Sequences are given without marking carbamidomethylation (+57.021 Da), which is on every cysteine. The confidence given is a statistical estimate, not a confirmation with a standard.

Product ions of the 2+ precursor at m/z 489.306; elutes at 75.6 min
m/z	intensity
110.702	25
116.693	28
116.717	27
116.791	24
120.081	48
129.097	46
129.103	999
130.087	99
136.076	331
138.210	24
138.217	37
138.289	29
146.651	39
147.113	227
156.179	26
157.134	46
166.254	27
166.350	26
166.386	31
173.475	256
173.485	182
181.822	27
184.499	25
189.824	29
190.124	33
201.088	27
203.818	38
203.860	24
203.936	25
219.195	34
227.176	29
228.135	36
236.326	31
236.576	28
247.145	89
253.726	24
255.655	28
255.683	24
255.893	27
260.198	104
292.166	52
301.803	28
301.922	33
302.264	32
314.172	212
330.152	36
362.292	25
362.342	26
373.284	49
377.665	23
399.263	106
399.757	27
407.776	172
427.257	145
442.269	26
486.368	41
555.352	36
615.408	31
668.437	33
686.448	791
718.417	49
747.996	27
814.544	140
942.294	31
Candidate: YKAEILLK, probability 99%
PTMs: none
Molecular formula: C47H80N10O12
Backbone bonds with an ion: 7 of 7
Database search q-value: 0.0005
Protein match: Elongation factor G (DVU_0881, Q72DP8)
Position in protein: 460-467
Organism: Nitratidesulfovibrio vulgaris
Stretches of unproven order: none
Annotated peaks:
y1: 147.113
y2: 260.198
y3: 373.284
y4: 486.368
y5: 615.408
y6: 686.448
y7: 814.544
y7++: 407.776
b2: 292.166
b6: 718.417
y1-H2O: 129.103
y1-NH3: 130.087
y6-H2O: 668.437
y7-NH3++: 399.263
int. AE: 201.088
int. IL: 227.176
int. AEI: 314.172
int. AEIL: 427.257
int. KAEI: 442.269
imm Y: 136.076

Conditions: The sample originates from Nitratidesulfovibrio vulgaris str. Hildenborough. Digestion: trypsin. Instrument: Orbitrap Fusion (fragmentation by HCD).